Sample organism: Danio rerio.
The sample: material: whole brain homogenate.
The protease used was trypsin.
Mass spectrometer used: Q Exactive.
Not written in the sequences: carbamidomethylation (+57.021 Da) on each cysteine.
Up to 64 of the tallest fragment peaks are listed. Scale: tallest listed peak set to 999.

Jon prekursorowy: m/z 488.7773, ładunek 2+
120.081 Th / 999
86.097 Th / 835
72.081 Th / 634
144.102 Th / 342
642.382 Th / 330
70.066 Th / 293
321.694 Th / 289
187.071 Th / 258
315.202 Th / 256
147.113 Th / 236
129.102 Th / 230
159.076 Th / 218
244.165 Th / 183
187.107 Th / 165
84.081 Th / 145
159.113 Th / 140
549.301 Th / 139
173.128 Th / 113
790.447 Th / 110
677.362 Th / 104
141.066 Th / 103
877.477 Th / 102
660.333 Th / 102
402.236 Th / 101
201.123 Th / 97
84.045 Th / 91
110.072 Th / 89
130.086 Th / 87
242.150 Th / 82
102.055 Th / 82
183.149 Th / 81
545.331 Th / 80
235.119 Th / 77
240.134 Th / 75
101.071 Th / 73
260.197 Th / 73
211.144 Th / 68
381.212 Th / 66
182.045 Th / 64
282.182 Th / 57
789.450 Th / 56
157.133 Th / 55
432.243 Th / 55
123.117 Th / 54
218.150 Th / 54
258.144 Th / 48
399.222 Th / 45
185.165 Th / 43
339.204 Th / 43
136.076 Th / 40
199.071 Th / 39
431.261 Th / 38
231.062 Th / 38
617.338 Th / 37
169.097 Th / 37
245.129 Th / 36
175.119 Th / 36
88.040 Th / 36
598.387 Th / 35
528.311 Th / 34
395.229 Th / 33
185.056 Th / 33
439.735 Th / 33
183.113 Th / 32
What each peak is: 147.113 (y1 +K), 218.150 (y2 +A), 315.202 (y3 +P), 402.236 (y4 +S), 549.301 (y5 +F), 677.362 (y6 +Q), 790.447 (y7 +L), 877.477 (y8 +S), 187.107 (b2 +VS), 129.102 (y1-H2O), 130.086 (y1-NH3), 201.123 (y2-NH3), 660.333 (y6-NH3), 169.097 (b2-H2O), 282.182 (b3-H2O), 159.113 (a2), 242.150 (internal LQ), 70.066 (imm(P)), 72.081 (imm(V)), 84.045 (imm(Q-NH3)), 84.081 (imm(K-NH3)), 86.097 (imm(L/I)), 101.071 (imm(Q)), 120.081 (imm(F))
Best candidate: VSLQFSPAK
Assignment confidence: 0.99
Modified residues: none
Formula: C45H73N11O13
Monoisotopic mass: 975.5389 Da
Precursor error: +1.1 ppm
Matched intensity: 60%
Bond coverage: 8 of 8
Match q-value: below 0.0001
Further peaks fit a co-eluting peptide: GEFPLSTPK (2+), giving 187.071 (b2), 244.165 (y2), 432.243 (y4), 545.331 (y5), 642.382 (y6), 789.450 (y7)